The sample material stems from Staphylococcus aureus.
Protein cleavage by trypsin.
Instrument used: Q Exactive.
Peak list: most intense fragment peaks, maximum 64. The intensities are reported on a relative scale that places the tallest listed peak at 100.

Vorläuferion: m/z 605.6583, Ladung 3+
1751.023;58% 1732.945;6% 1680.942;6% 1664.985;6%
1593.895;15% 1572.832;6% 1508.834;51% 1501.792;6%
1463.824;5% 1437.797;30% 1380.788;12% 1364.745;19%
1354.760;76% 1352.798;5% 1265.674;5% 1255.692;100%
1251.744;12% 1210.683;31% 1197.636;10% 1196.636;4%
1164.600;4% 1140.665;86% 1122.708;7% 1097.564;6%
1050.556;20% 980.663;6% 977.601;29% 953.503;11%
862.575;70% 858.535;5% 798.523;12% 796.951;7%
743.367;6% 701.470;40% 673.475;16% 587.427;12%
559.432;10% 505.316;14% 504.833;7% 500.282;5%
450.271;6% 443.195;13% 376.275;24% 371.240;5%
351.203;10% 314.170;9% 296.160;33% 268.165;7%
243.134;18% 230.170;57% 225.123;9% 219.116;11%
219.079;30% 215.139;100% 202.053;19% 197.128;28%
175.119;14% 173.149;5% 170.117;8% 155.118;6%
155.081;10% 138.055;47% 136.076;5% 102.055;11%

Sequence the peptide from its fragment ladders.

With a charge of 3+, the precursor at m/z 605.6583 amounts to 1813.953 Da as a neutral molecule.

Series: y; read from: C-terminus; start: water plus a proton (19.018):
y1 376.275: +357.257 = K(+229.16)
y2 505.316: +129.041 = E
y3 862.575: +357.259 = K(+229.16)
y4 977.601: +115.026 = D
y5 1140.665: +163.064 = Y
y6 1255.692: +115.027 = D
y7 1354.760: +99.068 = V
y8 1501.792: +147.032 = M(+15.99)
y9 1572.832: +71.040 = A
From the final y ion to the full peptide (MH+): 242.13 = possibly E + L/I (order not shown)

Start at 1.007 (a proton) and follow the b series from the N-terminus:
b2 243.134: +242.127 = possibly E + L/I (order not shown)
b3 314.170: +71.036 = A

Sequence with mass gaps: {242.127}AM[Oxidation]VDYDK[TMT6plex]EK[TMT6plex].

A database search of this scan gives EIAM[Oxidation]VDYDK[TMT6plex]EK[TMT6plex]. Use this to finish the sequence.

Gap 242.127 -> EI (242.127)
Whole peptide: calculated 1813.954 Da, measured 1813.953.

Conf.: very strong
Fragment annotation: 215.139 [a2]; 1255.692 [y6]; 1140.665 [y5]; 1354.760 [y7]; 862.575 [y3]; 230.170 [tag ion]; 1508.834 [y9-CH4SO]; 296.160 [b3-H2O]; 219.079 [internal AM[Oxidation]]; 1437.797 [y8-CH4SO]; 977.601 [y4]; 376.275 [y1]; 243.134 [b2]; 505.316 [y2]; 443.195 [b4-H2O]; 102.055 [a1]; 314.170 [b3]; 225.123 [b2-H2O]; 1572.832 [y9]; 1501.792 [y8]; 136.076 [Imm-Y]